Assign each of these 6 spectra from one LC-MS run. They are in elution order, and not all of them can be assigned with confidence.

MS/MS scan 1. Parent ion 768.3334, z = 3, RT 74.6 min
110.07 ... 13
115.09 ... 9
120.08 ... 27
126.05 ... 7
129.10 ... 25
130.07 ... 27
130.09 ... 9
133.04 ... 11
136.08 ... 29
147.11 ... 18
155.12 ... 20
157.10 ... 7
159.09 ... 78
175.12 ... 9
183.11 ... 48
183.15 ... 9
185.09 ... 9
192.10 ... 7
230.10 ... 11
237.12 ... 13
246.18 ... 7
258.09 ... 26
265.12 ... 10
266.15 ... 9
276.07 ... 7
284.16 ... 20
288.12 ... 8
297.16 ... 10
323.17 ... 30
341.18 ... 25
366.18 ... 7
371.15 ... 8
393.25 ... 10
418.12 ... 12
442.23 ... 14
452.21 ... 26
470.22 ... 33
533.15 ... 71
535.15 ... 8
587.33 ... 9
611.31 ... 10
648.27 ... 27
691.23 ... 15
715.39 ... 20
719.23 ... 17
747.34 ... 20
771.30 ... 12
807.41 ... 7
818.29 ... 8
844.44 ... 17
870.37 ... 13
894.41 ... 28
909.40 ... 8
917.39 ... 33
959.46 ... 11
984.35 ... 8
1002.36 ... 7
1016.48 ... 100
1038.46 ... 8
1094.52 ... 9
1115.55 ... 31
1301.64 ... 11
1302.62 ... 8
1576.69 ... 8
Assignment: (+26)-VGTGEPC(cam)C(cam)DWVGDEGAGHFVK - fairly confident
Monoisotopic mass: 2301.9783 Da
Error: +0.0 ppm
Matched intensity: 70%
Order taken from the database: V1-G2, P6-C7, C8-D9, D13-E14, G15-A16, G17-H18
Assigned peaks: y1 147.11; y2 246.18; y3 393.25; y5 587.33; y7 715.39; y9 959.46; y10 1016.48; y11 1115.55; y12 1301.64; y14 1576.69; y16²⁺ 917.39; b2 183.11; b3 284.16; b4 341.18; b5 470.22; b9 1002.36; y1-H2O 129.10; y1-NH3 130.09; b3-H2O 266.15; b4-H2O 323.17; b5-H2O 452.21; b9-H2O 984.35; a2 155.12; a5 442.23; int VG 157.10; int PC(cam)-CO 230.10; int PC(cam) 258.09; int C(cam)D 276.07; int TGE 288.12; int PC(cam)C(cam) 418.12; int PC(cam)C(cam)D 533.15; int PC(cam)C(cam)DW 719.23; immonium H 110.07; immonium F 120.08; immonium C(cam) 133.04; immonium W 159.09

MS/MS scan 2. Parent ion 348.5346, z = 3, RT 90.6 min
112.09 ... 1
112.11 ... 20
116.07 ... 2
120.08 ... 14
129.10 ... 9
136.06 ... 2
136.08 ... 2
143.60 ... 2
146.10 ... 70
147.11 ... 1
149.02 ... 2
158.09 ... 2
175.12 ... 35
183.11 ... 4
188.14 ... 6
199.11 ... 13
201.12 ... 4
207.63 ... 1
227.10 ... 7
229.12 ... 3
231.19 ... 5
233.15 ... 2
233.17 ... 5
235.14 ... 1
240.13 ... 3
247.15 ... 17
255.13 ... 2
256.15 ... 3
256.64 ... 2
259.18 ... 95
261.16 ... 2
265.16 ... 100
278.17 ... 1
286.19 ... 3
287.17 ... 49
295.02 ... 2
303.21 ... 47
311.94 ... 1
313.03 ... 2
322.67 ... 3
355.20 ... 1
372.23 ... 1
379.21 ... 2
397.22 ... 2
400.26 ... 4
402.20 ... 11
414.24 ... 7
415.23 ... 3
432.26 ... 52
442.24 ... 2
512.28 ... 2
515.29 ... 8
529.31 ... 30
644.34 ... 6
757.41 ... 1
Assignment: (+26)-IFLDPEKR - fairly confident
Monoisotopic mass: 1042.5811 Da
Error: +0.8 ppm
Matched intensity: 77%
Order taken from the database: I1-F2
Assigned peaks: y1 175.12; y2 303.21; y3 432.26; y4 529.31; y4²⁺ 265.16; y5 644.34; y5²⁺ 322.67; y6 757.41; y6²⁺ 379.21; b2 287.17; b3 400.26; b4 515.29; y1-NH3 158.09; y2-NH3 286.19; y2-NH3²⁺ 143.60; y3-H2O 414.24; y3-NH3 415.23; y3-H2O²⁺ 207.63; y4-NH3 512.28; y4-H2O²⁺ 256.15; y4-NH3²⁺ 256.64; a1 112.11; a2 259.18; int PE-CO 199.11; int LD-CO 201.12; int PE 227.10; int LD 229.12; int FL 261.16; int PEK 355.20; immonium R-NH3 112.09; immonium F 120.08

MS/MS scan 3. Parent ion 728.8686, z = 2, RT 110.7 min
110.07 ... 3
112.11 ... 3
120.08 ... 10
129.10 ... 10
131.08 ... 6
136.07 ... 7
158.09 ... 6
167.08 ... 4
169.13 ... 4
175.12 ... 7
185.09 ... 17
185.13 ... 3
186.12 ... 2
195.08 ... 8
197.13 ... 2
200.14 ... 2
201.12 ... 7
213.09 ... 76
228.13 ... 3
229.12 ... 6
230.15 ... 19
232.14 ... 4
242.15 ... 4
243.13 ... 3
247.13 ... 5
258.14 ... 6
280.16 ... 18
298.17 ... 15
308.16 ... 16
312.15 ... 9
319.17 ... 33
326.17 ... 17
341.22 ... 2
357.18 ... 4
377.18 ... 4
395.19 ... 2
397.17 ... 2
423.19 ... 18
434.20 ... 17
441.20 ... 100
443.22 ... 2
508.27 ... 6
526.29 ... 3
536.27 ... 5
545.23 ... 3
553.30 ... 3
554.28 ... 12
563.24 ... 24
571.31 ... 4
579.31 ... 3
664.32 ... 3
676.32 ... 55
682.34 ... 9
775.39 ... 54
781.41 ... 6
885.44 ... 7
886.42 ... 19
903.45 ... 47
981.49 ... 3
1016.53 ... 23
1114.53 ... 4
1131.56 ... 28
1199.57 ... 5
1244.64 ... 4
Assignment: (+26)-EGLDLQVLEDSGR - leaning
Assigned peaks: y1 175.12; y2 232.14; y3 319.17; y4 434.20; y5 563.24; y6 676.32; y7 775.39; y8 903.45; y9 1016.53; y10 1131.56; y11 1244.64; b2 213.09; b3 326.17; b4 441.20; b5 554.28; b6 682.34; b7 781.41; y1-NH3 158.09; y5-H2O 545.23; y8-H2O 885.44; y8-NH3 886.42; y8-H2O²⁺ 443.22; y10-NH3 1114.53; b2-H2O 195.08; b3-H2O 308.16; b4-H2O 423.19; b5-H2O 536.27; b6-H2O 664.32; a2 185.09; a3 298.17; a5 526.29; int QV-CO 200.14; int LD-CO 201.12; int QV 228.13; int LD 229.12; int LQ 242.15; int LE 243.13; int LQV 341.22; int DLQ 357.18

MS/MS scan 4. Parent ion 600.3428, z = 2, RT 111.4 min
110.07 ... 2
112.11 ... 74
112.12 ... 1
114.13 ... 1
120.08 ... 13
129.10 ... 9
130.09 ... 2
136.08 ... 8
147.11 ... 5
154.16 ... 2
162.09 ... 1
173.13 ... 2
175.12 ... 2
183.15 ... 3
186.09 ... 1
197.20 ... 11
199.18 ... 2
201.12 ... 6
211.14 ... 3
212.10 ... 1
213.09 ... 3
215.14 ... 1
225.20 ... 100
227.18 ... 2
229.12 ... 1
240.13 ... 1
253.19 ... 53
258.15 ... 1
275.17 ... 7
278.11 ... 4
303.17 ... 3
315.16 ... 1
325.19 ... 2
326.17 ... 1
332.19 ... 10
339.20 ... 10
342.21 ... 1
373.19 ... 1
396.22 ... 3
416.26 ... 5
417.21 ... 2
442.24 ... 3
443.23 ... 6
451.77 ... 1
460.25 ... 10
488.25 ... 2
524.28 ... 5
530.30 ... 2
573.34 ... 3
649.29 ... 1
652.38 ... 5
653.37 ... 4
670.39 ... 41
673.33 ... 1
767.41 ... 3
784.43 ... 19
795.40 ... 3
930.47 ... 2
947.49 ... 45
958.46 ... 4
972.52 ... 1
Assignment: (+26)-ILYNPLQGQK - fairly confident
Monoisotopic mass: 1198.6710 Da
Error: +0.0 ppm
Matched intensity: 86%
Order taken from the database: I1-L2
Assigned peaks: y1 147.11; y2 275.17; y3 332.19; y4 460.25; y5 573.34; y6 670.39; y7 784.43; y8 947.49; b2 253.19; b3 416.26; b4 530.30; y1-H2O 129.10; y1-NH3 130.09; y2-NH3 258.15; y3-NH3 315.16; y4-H2O 442.24; y4-NH3 443.23; y6-NH3 653.37; y7-NH3 767.41; y8-NH3 930.47; a1 112.11; a2 225.20; int PL-CO 183.15; int QG 186.09; int PL 211.14; int NP 212.10; int YN 278.11; int NPL 325.19; int PLQ 339.20; int PLQG 396.22; int LYNP 488.25; int PLQGQ 524.28; immonium Y 136.08

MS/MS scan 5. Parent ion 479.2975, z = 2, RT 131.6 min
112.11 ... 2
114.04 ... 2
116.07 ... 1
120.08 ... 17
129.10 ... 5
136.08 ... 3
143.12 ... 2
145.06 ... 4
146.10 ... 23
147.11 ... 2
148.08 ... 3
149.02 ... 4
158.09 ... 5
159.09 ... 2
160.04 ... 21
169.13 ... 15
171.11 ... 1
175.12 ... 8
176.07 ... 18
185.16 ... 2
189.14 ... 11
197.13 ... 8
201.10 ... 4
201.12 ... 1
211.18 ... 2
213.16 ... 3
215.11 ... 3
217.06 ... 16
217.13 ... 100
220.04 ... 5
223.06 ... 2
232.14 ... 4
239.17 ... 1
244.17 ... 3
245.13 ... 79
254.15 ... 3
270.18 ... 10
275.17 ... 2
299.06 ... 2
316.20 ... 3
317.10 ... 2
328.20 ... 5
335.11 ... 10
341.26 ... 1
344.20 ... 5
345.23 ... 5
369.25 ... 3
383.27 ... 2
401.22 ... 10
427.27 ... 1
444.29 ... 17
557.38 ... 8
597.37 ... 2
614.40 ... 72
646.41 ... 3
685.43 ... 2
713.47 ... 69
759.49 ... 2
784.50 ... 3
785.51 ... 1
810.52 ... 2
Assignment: (+26)-FAVGIVIGR - leaning
Assigned peaks: y1 175.12; y2 232.14; y3 345.23; y4 444.29; y5 557.38; y6 614.40; y7 713.47; y8 784.50; b2 245.13; b3 344.20; b4 401.22; y1-NH3 158.09; y2-NH3 215.11; y3-NH3 328.20; y4-NH3 427.27; y6-NH3 597.37; a1 146.10; a2 217.13; a3 316.20; int AV-CO 143.12; int AV 171.11; int IV-CO 185.16; int IV 213.16; int VGI 270.18; int VGIV 369.25; int GIVI 383.27; immonium F 120.08

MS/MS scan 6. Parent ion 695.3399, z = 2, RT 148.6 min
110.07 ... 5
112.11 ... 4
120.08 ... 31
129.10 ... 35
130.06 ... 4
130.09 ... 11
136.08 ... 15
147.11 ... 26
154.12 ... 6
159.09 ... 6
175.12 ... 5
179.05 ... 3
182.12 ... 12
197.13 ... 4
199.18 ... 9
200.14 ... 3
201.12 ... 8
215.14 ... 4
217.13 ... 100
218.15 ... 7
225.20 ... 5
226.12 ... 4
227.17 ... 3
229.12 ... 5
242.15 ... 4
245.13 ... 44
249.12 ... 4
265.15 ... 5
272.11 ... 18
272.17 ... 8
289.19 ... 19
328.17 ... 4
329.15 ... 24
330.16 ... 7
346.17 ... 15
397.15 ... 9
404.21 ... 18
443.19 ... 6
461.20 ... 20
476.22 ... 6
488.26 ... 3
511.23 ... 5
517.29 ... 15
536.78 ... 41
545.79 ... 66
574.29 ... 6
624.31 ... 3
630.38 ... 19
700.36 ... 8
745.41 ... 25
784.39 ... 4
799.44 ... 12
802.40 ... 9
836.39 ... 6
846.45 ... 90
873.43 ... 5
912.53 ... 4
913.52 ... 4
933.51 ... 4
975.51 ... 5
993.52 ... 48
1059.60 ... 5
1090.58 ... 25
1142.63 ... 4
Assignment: C(pyrocam)GVPFTDLLDAAK - leaning
Assigned peaks: y1 147.11; y2 218.15; y3 289.19; y4 404.21; y5 517.29; y6 630.38; y7 745.41; y8 846.45; y9 993.52; y10 1090.58; y10²⁺ 545.79; b4 397.15; y1-H2O 129.10; y1-NH3 130.09; y2-H2O 200.14; y2-NH3 201.12; y9-H2O 975.51; y9-H2O²⁺ 488.26; y10-H2O²⁺ 536.78; a3 272.11; int VP 197.13; int LL-CO 199.18; int PF-CO 217.13; int LL 227.17; int DL 229.12; int PF 245.13; int FT 249.12; int PFT-H2O 328.17; int PFT 346.17; int PFTD 461.20; int PFTDL 574.29; immonium F 120.08

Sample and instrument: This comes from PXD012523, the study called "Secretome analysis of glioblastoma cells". organism=Homo sapiens. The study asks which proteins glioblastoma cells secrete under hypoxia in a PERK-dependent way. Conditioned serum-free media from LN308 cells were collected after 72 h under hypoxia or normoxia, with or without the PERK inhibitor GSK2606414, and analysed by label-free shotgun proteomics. Conditions of this sample: strain: LN308 glioblastoma cell line; material: conditioned medium (secretome); medium: serum-free DMEM; extract: ethanol-precipitated proteins, tryptic digest. The peptides come from proteins digested with trypsin. How were the spectra acquired? On Q Exactive, using HCD.